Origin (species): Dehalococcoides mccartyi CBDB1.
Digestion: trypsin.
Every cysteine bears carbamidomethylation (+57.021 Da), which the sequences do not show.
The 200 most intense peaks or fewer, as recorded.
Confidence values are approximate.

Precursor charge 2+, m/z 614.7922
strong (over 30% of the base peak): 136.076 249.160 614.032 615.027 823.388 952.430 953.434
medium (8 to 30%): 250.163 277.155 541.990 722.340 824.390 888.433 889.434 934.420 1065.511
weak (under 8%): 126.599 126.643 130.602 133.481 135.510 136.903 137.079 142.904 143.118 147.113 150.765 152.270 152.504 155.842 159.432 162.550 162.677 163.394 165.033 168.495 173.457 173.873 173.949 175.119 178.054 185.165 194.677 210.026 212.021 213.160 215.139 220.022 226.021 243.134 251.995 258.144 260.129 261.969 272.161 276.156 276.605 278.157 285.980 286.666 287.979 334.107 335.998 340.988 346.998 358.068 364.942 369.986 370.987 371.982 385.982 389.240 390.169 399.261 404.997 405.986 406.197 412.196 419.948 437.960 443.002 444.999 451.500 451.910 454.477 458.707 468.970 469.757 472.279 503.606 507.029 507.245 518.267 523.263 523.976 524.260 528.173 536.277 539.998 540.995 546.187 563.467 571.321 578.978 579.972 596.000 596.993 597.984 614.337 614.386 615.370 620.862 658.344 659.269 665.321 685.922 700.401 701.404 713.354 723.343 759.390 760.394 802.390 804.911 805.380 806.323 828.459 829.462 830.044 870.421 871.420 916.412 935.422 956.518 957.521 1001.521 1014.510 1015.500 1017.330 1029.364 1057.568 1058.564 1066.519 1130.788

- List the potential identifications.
  1) YIETGEM(ox)LEK	99%

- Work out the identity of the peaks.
  * 147.113 = y1
* 276.156 = y2
* 389.240 = y3
* 536.277 = y4
* 665.321 = y5
* 722.340 = y6
* 823.388 = y7
* 412.196 = y7++
* 952.430 = y8
* 1065.511 = y9
* 277.155 = b2
* 406.197 = b3
* 507.245 = b4
* 258.144 = y2-H2O
* 472.279 = y4-CH4SO
* 518.267 = y4-H2O
* 658.344 = y6-CH4SO
* 759.390 = y7-CH4SO
* 805.380 = y7-H2O
* 888.433 = y8-CH4SO
* 934.420 = y8-H2O
* 1001.521 = y9-CH4SO
* 524.260 = y9-H2O++
* 889.434 = b8-CH4SO
* 249.160 = a2
* 215.139 = int(IE-CO)
* 243.134 = int(IE)
* 334.107 = int(GEM(ox))
* 390.169 = int(EM(ox)L)
* 136.076 = imm(Y)
* 137.079 = imm(Y) M+1
* 250.163 = a2 M+1
* 278.157 = b2 M+1
* 723.343 = y6 M+1
* 760.394 = y7-CH4SO M+1
* 824.390 = y7 M+1
* 935.422 = y8-H2O M+1
* 953.434 = y8 M+1
* 1066.519 = y9 M+1

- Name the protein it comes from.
  K(+)-insensitive pyrophosphate-energized proton pump (hppA, A0A916KMB5), residues 647 to 656.

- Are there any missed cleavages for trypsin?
  None were missed.

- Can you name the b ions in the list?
  b2, b3 and b4.

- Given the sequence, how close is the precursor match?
  From the calculated m/z, 614.7919, an error of +0.4 ppm follows.